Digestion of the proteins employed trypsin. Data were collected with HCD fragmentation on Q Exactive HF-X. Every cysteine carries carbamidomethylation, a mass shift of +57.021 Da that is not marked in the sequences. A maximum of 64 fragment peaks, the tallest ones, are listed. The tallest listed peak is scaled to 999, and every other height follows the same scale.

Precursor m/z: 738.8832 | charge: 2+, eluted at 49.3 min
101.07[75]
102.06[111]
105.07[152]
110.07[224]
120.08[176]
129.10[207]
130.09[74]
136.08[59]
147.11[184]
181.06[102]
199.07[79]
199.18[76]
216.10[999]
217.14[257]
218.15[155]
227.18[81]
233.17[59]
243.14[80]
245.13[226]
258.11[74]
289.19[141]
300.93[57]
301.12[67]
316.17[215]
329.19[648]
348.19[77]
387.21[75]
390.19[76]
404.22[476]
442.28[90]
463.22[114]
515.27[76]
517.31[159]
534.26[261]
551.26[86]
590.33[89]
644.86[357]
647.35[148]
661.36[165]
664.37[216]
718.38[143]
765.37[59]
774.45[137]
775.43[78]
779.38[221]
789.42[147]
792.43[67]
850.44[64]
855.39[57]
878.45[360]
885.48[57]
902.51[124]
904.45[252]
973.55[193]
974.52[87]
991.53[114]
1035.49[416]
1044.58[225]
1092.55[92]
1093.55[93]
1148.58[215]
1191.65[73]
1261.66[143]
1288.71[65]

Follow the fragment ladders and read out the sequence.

The precursor is at m/z 738.8832, its charge is 2+, and its neutral mass is 1475.752 Da.

In the y series, reading runs from the C-terminus and begins at water plus a proton (19.018):
y1 147.11: +128.09 = K
y3 348.19: +201.08 = possibly N + S (order not shown)
y4 463.22: +115.03 = D
y5 534.26: +71.04 = A
y6 647.35: +113.09 = L/I
y7 718.38: +71.03 = A
y8 789.42: +71.04 = A
y9 904.45: +115.03 = D
y10 1035.49: +131.04 = M
y11 1148.58: +113.09 = L/I
y12 1261.66: +113.08 = L/I
Gap from the last y ion to MH+: 215.10 = possibly N + T, or Q + S (order not shown)

b series, N-terminal end first, starting from the mass of a proton (1.007):
b2 216.10: +215.09 = possibly N + T, or Q + S (order not shown)
b3 329.19: +113.09 = L/I

These singly charged ions give only part of the sequence: <gap 215.09>LLMDAALAD<gap 201.08>K. Read L as L or I.

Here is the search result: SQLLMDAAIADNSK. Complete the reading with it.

- SQ: calculated 215.091, observed 215.09
- NS: calculated 201.075, observed 201.08
The whole peptide comes to 1475.729 Da, against 1475.752 measured.

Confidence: almost certain, 99%
Identified fragments:
101.07: imm Q
129.10: y1-H2O
130.09: y1-NH3
147.11: y1
199.07: b2-NH3
216.10: b2
258.11: int(DAA)
301.12: int(ADN)
329.19: b3
348.19: y3
463.22: y4
534.26: y5
647.35: y6
718.38: y7
789.42: y8
904.45: y9
1035.49: y10
1148.58: y11
1261.66: y12
Probable co-eluting peptide: STPFAAQLAAETAAK [z=2] - y2 218.15, y3 289.19, y6 590.33, y7 661.36, y8 774.45, y9 902.51, y10 973.55, y11 1044.58, y12 1191.65, y13 1288.71